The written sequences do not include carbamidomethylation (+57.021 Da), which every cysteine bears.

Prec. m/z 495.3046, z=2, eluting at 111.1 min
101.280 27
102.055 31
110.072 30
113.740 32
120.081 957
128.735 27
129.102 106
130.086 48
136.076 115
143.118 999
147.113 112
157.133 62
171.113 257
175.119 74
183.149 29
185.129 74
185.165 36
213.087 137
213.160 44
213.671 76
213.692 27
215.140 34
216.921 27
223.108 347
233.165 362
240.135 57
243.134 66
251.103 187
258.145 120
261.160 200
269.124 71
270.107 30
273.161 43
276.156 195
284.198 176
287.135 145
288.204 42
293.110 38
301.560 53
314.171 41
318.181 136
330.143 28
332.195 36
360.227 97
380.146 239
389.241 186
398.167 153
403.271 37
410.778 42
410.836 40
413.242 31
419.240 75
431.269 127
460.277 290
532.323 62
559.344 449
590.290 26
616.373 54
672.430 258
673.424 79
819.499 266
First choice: GIFLVALEK, 0.99
Modifications: none; Calculated monoisotopic mass: 988.5957 Da; Precursor mass error: -1.1 ppm; Bonds covered: 7 of 8; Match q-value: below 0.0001; Order not shown by the fragments: G1-I2
What each peak is:
| m/z | ion |
|---|---|
| 102.055 | imm(E) |
| 120.081 | imm(F) |
| 129.102 | y1-H2O |
| 130.086 | y1-NH3 |
| 143.118 | a2 |
| 147.113 | y1 |
| 157.133 | internal-AL-CO |
| 171.113 | b2 |
| 185.129 | internal-AL |
| 185.165 | internal-LV-CO |
| 213.160 | internal-LV |
| 215.140 | internal-LE-CO |
| 233.165 | internal-IF-CO |
| 243.134 | internal-LE |
| 258.145 | y2-H2O |
| 261.160 | internal-IF |
| 276.156 | y2 |
| 284.198 | internal-LVA |
| 314.171 | internal-ALE |
| 318.181 | b3 |
| 360.227 | internal-FLV |
| 389.241 | y3 |
| 403.271 | a4 |
| 413.242 | internal-VALE |
| 431.269 | b4 |
| 460.277 | y4 |
| 559.344 | y5 |
| 672.430 | y6 |
| 819.499 | y7 |

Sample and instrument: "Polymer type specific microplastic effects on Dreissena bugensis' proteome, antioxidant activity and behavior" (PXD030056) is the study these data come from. Species: Dreissena rostriformis bugensis. For digestion, trypsin was used. Acquired on Q Exactive HF-X.